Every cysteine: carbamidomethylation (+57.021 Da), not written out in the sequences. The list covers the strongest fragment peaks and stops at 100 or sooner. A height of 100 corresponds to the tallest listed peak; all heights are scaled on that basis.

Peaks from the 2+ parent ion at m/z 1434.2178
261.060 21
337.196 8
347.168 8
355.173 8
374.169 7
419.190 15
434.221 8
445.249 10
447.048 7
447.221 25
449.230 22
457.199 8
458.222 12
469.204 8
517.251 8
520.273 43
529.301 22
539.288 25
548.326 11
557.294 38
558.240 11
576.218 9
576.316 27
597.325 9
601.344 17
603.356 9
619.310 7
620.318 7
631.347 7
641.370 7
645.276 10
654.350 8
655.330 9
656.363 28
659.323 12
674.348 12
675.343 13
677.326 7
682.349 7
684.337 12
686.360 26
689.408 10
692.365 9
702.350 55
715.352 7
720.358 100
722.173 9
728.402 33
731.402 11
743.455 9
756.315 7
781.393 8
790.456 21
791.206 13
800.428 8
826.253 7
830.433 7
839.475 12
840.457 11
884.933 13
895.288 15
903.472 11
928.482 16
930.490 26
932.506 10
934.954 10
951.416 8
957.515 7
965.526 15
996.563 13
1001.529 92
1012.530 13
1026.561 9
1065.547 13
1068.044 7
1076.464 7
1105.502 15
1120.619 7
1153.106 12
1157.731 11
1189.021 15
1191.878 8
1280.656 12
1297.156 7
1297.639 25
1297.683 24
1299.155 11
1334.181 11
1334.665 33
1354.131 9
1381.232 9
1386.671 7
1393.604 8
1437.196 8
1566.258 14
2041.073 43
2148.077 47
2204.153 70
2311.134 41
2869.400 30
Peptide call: TTAPSVYPLAP(+15.99)VCGDTTGSSVTLGCLVK - 0.35
Neutral mass: 2866.421 Da
Peak identities:
m/z 445.249: int YPLA
m/z 458.222: b5
m/z 529.301: a6
m/z 539.288: b6-H2O
m/z 557.294: b6
m/z 576.316: y5
m/z 689.408: y6
m/z 692.365: a7
m/z 702.350: b7-H2O
m/z 720.358: b7
m/z 790.456: y7
m/z 930.490: b9
m/z 1001.529: b10
m/z 1065.547: y21-H2O++
m/z 1120.619: y11
m/z 1297.639: y25++
m/z 2148.077: y21
m/z 2311.134: y22

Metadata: The sample derives from Saccharomyces cerevisiae. Protein cleavage by trypsin.